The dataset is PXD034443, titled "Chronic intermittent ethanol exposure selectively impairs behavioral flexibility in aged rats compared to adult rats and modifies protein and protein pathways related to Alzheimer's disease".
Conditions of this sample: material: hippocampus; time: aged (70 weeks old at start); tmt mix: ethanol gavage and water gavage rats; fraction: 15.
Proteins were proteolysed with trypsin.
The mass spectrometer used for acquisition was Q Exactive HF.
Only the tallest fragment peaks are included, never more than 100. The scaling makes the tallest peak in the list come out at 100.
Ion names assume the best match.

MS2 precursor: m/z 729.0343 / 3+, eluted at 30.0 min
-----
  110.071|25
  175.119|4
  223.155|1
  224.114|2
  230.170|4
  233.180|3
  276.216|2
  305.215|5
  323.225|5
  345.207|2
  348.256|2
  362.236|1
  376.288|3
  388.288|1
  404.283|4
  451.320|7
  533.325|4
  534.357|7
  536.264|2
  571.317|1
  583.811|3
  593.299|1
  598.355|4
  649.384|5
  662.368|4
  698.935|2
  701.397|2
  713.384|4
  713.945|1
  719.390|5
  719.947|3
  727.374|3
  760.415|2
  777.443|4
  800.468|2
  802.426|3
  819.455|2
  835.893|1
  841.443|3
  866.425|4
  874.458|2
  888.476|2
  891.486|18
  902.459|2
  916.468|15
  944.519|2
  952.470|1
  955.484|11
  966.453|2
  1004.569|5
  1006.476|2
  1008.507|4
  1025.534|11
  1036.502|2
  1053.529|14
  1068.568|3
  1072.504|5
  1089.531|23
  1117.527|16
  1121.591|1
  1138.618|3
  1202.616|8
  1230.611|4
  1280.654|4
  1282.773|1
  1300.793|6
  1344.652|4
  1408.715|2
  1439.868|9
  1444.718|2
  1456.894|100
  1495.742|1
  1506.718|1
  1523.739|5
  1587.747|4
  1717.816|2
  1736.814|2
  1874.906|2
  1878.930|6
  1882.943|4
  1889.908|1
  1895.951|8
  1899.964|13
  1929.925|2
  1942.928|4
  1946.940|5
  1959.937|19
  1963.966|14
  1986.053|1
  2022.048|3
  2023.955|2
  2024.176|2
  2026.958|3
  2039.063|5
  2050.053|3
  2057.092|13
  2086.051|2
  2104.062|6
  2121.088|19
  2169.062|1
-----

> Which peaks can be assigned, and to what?
y1 451.320, y2 598.355, y3 713.384, y4 841.443, y5 955.484, y6 1068.568, y10 1523.739, b1 404.283, b2 533.325, b3 662.368, b4 719.390, b5 866.425, b7 1117.527, b8 1230.611, b9 1344.652, b11 1587.747, y2-CH4SO 534.357, y3-CH4SO 649.384, y4-CH4SO 777.443, y5-CH4SO 891.486, y6-CH4SO 1004.569, y12-CH4SO 1717.816, b5-CH4SO 802.426, b6-CH4SO 916.468, b7-CH4SO 1053.529, b9-CH4SO 1280.654, b10-CH4SO 1408.715, a1 376.288, a7 1089.531, a8 1202.616, Imm-H 110.071, tag ion 305.215

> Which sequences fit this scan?
* (+304.21)-VEEGM(+15.99)NHINQDM(+15.99)K(+304.21) (99%)

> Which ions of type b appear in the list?
b1, b2, b3, b4, b5, b7, b8, b9 and b11.